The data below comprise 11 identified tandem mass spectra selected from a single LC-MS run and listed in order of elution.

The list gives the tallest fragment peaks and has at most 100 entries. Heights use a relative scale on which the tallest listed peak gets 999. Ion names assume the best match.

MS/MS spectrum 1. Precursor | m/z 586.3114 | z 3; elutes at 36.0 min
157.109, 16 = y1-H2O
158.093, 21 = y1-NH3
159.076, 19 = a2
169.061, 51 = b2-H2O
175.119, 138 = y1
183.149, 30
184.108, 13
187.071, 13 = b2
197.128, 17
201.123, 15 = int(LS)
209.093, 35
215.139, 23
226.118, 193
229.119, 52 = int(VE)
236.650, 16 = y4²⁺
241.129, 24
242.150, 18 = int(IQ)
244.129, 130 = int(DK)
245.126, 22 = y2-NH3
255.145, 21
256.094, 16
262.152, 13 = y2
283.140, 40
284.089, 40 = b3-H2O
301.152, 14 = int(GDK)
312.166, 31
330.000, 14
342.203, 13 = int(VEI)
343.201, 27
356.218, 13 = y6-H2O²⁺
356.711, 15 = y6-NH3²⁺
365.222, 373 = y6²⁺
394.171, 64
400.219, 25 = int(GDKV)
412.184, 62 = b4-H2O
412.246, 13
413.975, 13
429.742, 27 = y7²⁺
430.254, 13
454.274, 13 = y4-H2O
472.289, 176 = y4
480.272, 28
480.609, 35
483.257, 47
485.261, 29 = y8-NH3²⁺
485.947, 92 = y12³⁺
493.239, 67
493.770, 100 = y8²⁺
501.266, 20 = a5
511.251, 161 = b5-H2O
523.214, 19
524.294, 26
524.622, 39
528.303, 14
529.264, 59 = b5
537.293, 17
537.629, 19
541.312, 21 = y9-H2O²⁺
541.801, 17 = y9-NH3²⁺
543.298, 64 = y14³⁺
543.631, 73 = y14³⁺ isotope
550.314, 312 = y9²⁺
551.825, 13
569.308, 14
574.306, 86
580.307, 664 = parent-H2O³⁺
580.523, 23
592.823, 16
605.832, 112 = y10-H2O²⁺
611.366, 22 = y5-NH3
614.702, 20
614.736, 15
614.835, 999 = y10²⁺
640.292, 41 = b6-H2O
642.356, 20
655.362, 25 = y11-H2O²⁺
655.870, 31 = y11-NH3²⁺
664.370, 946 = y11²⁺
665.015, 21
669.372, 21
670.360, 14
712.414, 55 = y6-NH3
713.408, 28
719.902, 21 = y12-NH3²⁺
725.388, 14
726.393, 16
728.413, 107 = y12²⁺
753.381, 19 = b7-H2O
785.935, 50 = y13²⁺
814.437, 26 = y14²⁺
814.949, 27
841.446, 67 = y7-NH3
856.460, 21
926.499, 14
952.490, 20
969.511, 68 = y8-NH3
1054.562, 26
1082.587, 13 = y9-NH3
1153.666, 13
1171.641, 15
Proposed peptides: {"EGDKVEIQETRPLSR": "very high, 99%"}
Modified residues: none
Molecular formula: C73H125N23O27
Mass error: +0.5 ppm
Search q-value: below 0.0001
Species: Cupriavidus metallidurans

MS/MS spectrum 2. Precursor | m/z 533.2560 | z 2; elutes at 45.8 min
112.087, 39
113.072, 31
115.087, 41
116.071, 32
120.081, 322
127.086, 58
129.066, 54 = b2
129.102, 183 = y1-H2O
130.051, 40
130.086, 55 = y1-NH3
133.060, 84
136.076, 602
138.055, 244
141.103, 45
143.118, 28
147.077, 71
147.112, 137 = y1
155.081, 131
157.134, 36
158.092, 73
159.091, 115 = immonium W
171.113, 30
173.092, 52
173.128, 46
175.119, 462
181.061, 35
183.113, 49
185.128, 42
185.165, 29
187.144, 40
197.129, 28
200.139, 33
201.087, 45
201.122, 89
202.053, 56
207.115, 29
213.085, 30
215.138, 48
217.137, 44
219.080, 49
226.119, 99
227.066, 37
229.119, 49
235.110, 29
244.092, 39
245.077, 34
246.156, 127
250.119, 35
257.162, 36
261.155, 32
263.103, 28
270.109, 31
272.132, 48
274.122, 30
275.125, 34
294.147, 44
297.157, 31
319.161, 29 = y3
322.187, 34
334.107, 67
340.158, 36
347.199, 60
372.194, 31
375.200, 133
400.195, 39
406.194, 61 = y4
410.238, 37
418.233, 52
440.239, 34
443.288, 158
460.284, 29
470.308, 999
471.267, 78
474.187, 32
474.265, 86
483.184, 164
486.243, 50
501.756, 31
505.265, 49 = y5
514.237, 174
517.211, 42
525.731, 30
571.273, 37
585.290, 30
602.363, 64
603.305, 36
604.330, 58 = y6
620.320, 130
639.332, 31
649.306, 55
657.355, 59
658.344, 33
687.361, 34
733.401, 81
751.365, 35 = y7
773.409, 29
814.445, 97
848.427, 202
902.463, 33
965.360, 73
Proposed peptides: {"AGWM(ox)VVSGDK": "high, 90%"}
Modified residues: oxidation on M4
Molecular formula: C46H72N12O15S
Mass error: +1.3 ppm
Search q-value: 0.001
Species: Cupriavidus metallidurans

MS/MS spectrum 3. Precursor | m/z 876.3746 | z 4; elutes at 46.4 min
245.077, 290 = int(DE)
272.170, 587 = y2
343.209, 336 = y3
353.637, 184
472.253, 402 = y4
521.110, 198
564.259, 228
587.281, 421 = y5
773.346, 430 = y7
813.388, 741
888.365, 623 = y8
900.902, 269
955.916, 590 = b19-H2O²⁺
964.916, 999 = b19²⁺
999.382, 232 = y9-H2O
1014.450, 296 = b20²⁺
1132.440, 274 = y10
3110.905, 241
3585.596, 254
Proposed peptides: {"EATSEEVEHGHAHGASGIEVVDEDEDGEDEAPR": "high, 90%"}
Modified residues: none
Molecular formula: C141H212N42O63
Mass error: +0.5 ppm
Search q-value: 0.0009
Species: Cupriavidus metallidurans

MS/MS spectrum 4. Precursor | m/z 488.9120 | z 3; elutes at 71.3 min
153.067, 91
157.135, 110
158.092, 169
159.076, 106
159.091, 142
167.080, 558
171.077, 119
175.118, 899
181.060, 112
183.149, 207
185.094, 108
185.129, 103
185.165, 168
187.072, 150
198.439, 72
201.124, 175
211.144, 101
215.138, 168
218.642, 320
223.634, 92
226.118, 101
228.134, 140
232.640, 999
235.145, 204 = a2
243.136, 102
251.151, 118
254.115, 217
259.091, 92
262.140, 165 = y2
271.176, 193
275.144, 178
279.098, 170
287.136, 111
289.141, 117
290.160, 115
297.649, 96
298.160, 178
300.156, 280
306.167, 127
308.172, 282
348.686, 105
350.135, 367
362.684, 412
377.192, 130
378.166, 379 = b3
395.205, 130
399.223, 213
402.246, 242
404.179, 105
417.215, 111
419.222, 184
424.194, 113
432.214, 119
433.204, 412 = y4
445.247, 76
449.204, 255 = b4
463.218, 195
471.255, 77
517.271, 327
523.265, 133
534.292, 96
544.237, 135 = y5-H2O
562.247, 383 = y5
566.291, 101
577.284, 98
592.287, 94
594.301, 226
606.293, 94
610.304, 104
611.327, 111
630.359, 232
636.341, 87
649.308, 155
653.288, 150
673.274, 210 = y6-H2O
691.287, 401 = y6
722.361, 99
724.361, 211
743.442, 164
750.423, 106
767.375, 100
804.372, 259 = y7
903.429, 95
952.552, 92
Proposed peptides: {"VYDALVLEEGNDK": "very high, 99%"}
Modified residues: none
Molecular formula: C64H101N15O24
Mass error: -0.1 ppm
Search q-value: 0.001
Species: Cupriavidus metallidurans

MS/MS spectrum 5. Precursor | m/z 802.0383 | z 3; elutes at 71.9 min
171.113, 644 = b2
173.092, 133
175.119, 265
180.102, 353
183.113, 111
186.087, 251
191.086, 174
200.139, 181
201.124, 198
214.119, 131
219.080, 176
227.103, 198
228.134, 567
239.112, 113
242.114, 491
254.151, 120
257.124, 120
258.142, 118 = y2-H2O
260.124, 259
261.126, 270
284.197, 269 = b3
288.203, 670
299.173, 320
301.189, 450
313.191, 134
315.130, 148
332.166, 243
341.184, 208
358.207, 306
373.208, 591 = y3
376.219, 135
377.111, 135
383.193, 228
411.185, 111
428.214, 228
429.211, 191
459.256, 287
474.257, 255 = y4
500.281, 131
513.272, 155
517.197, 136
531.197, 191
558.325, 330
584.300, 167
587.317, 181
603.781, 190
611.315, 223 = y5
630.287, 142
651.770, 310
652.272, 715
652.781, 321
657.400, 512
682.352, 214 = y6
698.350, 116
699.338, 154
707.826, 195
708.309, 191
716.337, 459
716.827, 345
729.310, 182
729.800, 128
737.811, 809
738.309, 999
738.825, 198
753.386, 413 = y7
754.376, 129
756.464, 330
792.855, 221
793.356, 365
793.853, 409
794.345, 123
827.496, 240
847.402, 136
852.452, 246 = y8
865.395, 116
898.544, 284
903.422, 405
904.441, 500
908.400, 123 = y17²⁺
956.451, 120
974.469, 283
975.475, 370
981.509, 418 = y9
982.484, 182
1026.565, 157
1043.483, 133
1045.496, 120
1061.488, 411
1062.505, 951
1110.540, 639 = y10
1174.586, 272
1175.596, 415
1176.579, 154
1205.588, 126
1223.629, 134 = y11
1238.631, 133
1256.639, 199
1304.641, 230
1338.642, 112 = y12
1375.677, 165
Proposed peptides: {"VALM(ox)ASSEGGM(ox)DIEEVAAHTPEK": "very high, 99%"}
Modified residues: oxidation on M4 and oxidation on M11
Molecular formula: C99H162N26O39S2
Mass error: -0.1 ppm
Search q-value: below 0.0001
Species: Cupriavidus metallidurans

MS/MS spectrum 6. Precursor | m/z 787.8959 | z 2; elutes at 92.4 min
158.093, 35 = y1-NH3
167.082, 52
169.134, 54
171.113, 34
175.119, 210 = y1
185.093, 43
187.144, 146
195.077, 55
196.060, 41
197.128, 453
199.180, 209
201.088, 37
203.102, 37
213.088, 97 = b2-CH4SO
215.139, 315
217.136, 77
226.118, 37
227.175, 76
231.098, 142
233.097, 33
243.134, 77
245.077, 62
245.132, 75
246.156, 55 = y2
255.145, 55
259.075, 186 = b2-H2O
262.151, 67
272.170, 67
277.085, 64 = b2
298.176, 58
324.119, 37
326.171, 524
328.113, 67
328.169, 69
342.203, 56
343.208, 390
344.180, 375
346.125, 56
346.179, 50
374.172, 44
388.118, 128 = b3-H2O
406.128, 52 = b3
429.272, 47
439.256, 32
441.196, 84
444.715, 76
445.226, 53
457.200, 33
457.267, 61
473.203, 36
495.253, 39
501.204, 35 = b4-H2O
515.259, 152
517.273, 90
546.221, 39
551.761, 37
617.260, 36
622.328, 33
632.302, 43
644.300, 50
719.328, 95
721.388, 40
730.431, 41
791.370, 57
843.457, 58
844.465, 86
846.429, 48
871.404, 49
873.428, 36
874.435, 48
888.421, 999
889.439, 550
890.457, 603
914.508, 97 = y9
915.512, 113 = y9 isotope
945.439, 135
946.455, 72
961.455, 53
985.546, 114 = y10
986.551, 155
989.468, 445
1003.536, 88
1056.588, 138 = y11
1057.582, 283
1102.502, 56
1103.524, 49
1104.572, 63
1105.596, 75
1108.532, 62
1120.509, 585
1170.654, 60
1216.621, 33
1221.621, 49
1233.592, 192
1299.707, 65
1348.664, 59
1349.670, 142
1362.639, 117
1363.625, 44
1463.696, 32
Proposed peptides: {"EM(ox)EIAAANAVAELAR": "high, 90%"}
Modified residues: oxidation on M2
Molecular formula: C65H111N19O24S
Mass error: +0.2 ppm
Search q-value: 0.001
Species: Cupriavidus metallidurans

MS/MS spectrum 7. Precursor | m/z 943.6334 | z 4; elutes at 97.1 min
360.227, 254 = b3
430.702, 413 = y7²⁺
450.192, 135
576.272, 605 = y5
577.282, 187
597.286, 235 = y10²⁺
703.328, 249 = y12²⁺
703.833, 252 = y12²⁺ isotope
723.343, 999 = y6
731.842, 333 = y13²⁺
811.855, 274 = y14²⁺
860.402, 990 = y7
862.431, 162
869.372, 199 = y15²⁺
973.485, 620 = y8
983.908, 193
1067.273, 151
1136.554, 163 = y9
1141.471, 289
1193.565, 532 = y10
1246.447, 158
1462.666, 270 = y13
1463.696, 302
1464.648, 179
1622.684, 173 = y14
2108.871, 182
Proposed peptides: {"FVLMNTEGHDC(cam)GMGPC(cam)NNDC(cam)GPDGYLHFSQADR": "high, 90%"}
Modified residues: carbamidomethylation on C11, carbamidomethylation on C16 and carbamidomethylation on C20
Molecular formula: C155H227N47O54S5
Mass error: -0.5 ppm
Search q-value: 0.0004
Species: Cupriavidus metallidurans

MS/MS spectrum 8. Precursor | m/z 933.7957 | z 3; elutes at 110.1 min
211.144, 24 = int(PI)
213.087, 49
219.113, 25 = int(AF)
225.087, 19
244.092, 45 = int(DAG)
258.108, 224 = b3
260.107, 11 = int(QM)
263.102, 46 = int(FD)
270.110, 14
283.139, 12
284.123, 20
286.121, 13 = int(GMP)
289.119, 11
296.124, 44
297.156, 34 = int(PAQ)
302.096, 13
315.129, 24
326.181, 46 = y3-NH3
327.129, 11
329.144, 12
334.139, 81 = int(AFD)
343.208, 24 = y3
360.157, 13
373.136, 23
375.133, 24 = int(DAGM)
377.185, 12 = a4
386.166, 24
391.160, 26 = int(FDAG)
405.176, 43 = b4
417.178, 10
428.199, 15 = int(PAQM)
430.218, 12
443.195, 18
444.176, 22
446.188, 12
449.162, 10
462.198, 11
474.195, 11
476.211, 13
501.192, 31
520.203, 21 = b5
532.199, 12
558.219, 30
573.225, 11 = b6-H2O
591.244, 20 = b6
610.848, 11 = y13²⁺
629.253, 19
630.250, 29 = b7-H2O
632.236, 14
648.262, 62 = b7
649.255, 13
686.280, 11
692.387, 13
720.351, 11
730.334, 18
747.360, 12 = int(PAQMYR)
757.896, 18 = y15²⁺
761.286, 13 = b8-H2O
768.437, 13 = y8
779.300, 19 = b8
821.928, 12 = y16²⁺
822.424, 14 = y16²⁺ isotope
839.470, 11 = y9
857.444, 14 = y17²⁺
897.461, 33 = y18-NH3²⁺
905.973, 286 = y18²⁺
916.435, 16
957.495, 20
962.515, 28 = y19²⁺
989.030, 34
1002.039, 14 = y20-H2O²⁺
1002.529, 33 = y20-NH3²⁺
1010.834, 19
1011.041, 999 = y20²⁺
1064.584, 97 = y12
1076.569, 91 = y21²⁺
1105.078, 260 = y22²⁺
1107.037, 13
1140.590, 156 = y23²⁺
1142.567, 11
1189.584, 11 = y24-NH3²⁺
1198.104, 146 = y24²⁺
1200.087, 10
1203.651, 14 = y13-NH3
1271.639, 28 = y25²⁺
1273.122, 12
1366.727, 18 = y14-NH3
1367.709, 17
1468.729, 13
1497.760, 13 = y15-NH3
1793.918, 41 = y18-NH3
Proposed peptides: {"DAAFDAGMPIPAQMYRPGAAGPVATPAR": "very high, 99%"}
Modified residues: none
Molecular formula: C123H191N35O36S2
Mass error: +0.7 ppm
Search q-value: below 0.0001
Species: Cupriavidus metallidurans

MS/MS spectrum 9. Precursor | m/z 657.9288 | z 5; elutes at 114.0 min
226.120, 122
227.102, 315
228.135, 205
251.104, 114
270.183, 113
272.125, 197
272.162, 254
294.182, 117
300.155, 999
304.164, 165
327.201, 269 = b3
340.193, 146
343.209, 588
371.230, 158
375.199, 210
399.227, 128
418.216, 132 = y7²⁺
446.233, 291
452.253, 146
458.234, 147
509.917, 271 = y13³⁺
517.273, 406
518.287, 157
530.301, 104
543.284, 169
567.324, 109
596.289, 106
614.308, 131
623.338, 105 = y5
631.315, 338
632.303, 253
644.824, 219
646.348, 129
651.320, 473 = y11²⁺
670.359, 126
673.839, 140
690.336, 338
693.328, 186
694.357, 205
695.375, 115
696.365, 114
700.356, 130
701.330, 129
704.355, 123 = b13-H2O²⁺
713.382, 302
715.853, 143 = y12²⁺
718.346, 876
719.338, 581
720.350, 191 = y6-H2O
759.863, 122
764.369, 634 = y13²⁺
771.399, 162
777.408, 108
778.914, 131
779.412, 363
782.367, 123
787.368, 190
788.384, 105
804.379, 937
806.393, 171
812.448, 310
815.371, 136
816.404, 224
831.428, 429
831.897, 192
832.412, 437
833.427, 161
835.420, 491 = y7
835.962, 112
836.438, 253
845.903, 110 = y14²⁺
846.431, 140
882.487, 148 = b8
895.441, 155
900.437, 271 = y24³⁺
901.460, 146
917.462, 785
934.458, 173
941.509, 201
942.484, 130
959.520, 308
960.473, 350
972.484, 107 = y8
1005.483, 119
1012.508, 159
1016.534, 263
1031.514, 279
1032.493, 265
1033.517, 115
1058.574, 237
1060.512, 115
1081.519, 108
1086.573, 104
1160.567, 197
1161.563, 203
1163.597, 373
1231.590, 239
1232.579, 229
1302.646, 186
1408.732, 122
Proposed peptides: {"VVQFLASHPMVESVAYPELESHPDYELAK": "high, 90%"}
Modified residues: none
Molecular formula: C150H225N35O46S
Mass error: +0.4 ppm
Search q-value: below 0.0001
Species: Cupriavidus metallidurans
Apparently also in the isolation window: GELVSAIAAEAELSNAAAER/3 at m/z 658.00, with b3 300.155, y2 304.164, y3 375.199, b4 399.227, y4 446.233, y5 517.273, y6 631.315, y7 718.346, b9 812.448, y8 831.428, y9 960.473, y10 1031.514, y12 1231.590

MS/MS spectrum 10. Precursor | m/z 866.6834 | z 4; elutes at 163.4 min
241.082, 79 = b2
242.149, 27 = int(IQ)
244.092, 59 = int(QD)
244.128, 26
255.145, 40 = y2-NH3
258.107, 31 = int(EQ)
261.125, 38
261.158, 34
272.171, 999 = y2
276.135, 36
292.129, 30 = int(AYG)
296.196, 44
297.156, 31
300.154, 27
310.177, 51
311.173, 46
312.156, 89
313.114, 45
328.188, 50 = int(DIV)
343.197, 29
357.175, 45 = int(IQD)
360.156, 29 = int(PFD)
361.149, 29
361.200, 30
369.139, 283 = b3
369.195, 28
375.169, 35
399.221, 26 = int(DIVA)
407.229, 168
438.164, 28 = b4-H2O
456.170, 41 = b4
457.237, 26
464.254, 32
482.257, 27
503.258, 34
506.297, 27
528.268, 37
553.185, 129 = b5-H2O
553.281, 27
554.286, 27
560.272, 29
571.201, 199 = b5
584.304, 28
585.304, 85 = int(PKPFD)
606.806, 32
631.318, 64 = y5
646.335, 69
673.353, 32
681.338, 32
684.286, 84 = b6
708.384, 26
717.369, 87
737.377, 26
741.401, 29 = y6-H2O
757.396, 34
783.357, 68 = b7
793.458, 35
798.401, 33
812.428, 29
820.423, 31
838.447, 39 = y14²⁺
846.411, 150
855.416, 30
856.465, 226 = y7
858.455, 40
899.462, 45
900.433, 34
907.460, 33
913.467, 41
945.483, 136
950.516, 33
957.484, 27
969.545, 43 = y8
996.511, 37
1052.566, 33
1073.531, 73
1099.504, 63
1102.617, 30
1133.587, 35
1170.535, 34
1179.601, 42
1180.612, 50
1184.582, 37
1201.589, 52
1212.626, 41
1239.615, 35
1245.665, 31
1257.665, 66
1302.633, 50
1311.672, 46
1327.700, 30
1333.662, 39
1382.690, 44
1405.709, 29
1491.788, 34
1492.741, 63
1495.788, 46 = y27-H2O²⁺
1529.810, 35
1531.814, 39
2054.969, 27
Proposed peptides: {"(pyro)-QEQSDIVASAYGIQDLSFGPEYLIPKPFDPR": "high, 90%"}
Modified residues: cyclisation to pyroglutamate on the N-terminus
Molecular formula: C159H235N37O50
Mass error: +1.8 ppm
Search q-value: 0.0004
Species: Cupriavidus metallidurans

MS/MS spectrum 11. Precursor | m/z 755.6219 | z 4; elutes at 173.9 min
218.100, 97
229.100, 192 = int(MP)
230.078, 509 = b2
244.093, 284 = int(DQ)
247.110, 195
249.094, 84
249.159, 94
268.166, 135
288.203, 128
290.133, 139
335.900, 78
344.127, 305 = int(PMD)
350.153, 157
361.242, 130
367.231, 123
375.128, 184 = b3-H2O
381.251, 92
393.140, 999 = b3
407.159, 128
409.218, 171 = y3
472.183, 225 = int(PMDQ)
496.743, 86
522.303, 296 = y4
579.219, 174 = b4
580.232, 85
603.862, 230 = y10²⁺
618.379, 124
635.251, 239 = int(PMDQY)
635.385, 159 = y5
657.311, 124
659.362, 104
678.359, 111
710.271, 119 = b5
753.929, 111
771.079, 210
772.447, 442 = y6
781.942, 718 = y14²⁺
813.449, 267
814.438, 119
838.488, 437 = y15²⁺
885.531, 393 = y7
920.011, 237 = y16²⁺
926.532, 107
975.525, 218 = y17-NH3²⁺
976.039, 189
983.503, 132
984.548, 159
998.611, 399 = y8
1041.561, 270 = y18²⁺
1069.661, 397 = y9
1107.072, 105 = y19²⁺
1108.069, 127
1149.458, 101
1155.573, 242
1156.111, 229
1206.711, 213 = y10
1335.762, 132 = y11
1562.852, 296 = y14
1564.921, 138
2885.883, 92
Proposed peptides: {"NDYWMPMDQYIGGIEHAILHLLYAR": "very high, 99%"}
Modified residues: none
Molecular formula: C139H203N35O37S2
Mass error: +2.1 ppm
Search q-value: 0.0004
Species: Cupriavidus metallidurans

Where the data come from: Biological source: Cupriavidus metallidurans CH34. Conditions of this sample: medium: Tris-buffered mineral salt medium with sodium gluconate. enzyme=trypsin. Precursors were fragmented using HCD; instrument: Orbitrap Exploris 480.